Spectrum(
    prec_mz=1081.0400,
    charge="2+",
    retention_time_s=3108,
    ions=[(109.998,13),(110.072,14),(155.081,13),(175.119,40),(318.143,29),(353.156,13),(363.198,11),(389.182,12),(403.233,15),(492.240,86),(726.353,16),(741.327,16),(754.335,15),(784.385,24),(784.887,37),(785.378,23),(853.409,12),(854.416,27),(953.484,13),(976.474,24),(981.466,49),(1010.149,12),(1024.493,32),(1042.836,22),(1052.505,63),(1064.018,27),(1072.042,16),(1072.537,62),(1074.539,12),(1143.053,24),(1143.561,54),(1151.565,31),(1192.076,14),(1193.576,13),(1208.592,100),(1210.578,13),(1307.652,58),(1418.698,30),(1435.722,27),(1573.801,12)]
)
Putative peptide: LPGYASHQVGVAGAVFDESTR (confidence 99%)
PTMs: none
Precursor error: +2.5 ppm
Matched intensity: 63%
From protein: Nucleoside diphosphate-linked moiety X motif 6 (NUDT6, P53370)
Protein's organism: Homo sapiens
Stretches of unproven order: P2-H7, G13-A14, F16-D17, S19-T20
Explained peaks:
| m/z | ion |
|---|---|
| 175.119 | y1 |
| 363.198 | y3 |
| 492.240 | y4 |
| 754.335 | y6 |
| 853.409 | y7 |
| 981.466 | y9 |
| 1052.505 | y10 |
| 1151.565 | y11 |
| 1208.592 | y12 |
| 1307.652 | y13 |
| 1435.722 | y14 |
| 1024.493 | y20^2 |
| 726.353 | b7 |
| 854.416 | b8 |
| 953.484 | b9 |
| 1418.698 | y14-NH3 |
| 1072.042 | precursor-H2O^2 |
| 155.081 | PG internal |
| 318.143 | PGY internal |
| 353.156 | SHQ internal |
| 389.182 | PGYA internal |
| 110.072 | imm. H |

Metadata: Sample: Homo sapiens. Proteolysis: trypsin. Fragment ions were generated by HCD.